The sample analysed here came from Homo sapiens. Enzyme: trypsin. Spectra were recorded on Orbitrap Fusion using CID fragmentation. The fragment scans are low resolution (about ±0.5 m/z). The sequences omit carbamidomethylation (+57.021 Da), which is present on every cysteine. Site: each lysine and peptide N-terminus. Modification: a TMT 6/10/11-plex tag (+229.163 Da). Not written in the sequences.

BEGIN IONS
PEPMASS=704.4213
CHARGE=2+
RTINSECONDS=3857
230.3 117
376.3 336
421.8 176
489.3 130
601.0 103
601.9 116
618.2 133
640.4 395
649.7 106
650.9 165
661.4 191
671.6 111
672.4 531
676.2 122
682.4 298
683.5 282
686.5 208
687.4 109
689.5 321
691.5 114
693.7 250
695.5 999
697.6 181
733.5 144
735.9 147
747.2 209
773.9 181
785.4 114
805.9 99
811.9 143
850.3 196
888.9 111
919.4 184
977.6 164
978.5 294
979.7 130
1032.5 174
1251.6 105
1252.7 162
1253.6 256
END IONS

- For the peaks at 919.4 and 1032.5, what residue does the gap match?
  The gap amounts to 113.1; the matching residue is leucine or isoleucine (L/I) at residue mass 113.1.

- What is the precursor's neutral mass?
  Evaluating 2 × (m/z − 1.00728) gives 1406.828 Da.

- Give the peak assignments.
  376.3: y1 +K; 489.3: y2 +L; 661.4: y4 +TA; 618.2: b4; 747.2: b5 +E; 919.4: b7 +TA; 1032.5: b8 +L; 695.5: p-H2O++

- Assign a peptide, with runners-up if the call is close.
  GTMVETALK (prob. 0.90)

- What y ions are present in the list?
  y1, y2 and y4.

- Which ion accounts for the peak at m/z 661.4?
  m/z 661.4, ion y4, the last 4 residues (TALK), charge 1+.

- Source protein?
  Zinc finger protein 318 (ZNF318, Q5VUA4), residues 436 to 444.

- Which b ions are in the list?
  b4, b5, b7 and b8.